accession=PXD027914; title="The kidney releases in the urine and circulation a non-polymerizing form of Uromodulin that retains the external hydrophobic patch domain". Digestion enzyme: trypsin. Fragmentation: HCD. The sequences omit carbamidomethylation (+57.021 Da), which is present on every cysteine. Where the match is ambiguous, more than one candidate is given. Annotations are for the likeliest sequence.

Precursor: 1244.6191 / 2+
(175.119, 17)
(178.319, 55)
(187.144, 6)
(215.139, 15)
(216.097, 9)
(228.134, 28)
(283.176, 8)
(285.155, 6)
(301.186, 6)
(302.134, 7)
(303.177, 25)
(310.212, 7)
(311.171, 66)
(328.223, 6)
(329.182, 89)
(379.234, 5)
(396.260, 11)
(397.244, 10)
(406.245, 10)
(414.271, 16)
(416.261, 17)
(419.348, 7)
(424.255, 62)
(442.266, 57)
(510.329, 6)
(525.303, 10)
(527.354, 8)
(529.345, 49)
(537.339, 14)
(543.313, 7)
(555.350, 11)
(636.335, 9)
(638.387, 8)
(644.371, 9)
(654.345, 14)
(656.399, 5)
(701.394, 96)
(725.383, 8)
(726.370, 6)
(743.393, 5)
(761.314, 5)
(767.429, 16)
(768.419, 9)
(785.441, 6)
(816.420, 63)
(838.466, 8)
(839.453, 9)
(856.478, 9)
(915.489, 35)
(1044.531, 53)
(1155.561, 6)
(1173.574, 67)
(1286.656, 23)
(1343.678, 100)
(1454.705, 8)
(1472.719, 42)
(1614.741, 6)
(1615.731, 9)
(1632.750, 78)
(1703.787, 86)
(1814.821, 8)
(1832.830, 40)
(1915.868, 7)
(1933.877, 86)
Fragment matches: y1 = 175.119, y2 = 303.177, y3 = 416.261, y4 = 529.345, y5 = 644.371, y6 = 701.394, y7 = 816.420, y8 = 915.489, y9 = 1044.531, y10 = 1173.574, y11 = 1286.656, y12 = 1343.678, y13 = 1472.719, y14 = 1632.750, y15 = 1703.787, y16 = 1832.830, y17 = 1933.877, b2 = 228.134, b3 = 329.182, b4 = 442.266, b5 = 555.350, b6 = 656.399, b7 = 785.441, b8 = 856.478, y10-H2O = 1155.561, y13-H2O = 1454.705, y14-H2O = 1614.741, y14-NH3 = 1615.731, y16-H2O = 1814.821, y17-H2O = 1915.868, b3-H2O = 311.171, b4-H2O = 424.255, b5-H2O = 537.339, b6-H2O = 638.387, b7-H2O = 767.429, b7-NH3 = 768.419, b8-H2O = 838.466, b8-NH3 = 839.453, a3 = 301.186, a4 = 414.271, a5 = 527.354, internal TI-CO = 187.144, internal TI = 215.139, internal NT = 216.097, internal TEA = 302.134, internal TII-H2O = 310.212, internal TII = 328.223
Proposed sequence: LNTIITEACEGLEEVDGDLIQR (prob. 99%)
PTMs: only the fixed ones; Molecular formula: C104H174N28O40S; Monoisotopic mass: 2487.2163 Da; Precursor error: +3.0 ppm; Bond coverage: 20 of 21; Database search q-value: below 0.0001